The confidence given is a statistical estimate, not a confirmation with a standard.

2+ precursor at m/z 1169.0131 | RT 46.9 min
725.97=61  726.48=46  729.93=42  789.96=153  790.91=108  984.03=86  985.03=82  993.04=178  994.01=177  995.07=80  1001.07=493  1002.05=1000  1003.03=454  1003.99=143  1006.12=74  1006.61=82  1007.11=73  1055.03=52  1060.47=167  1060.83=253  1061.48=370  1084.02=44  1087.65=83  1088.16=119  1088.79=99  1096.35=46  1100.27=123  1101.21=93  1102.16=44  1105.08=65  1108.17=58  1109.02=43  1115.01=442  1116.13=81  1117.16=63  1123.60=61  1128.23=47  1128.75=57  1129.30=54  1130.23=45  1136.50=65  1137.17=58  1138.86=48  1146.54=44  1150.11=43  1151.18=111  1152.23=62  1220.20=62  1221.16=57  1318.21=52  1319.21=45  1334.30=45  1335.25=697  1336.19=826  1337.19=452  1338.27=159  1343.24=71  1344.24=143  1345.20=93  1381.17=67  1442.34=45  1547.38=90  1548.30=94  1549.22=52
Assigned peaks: nothing assigned
What it could be: not identified
Observed mass: 2336.012 Da

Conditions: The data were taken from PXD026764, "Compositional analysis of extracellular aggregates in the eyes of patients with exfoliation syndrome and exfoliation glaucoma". The sample was obtained from Homo sapiens. Capsules decellularized, lysed in SDS, S-trap trypsin digestion, TMT 11-plex labeling, pH 9 reversed-phase step elution by ACN percentage, then low-pH C18 nanoLC on Orbitrap Fusion with MS3 reporter detection. Recorded for this sample: material: lens capsule; fraction: 17% acetonitrile elution step. Protease used: trypsin. Mass spectrometer: Orbitrap Fusion. Fragmentation method: CID. MS2 resolution: low (0.5 m/z tolerance).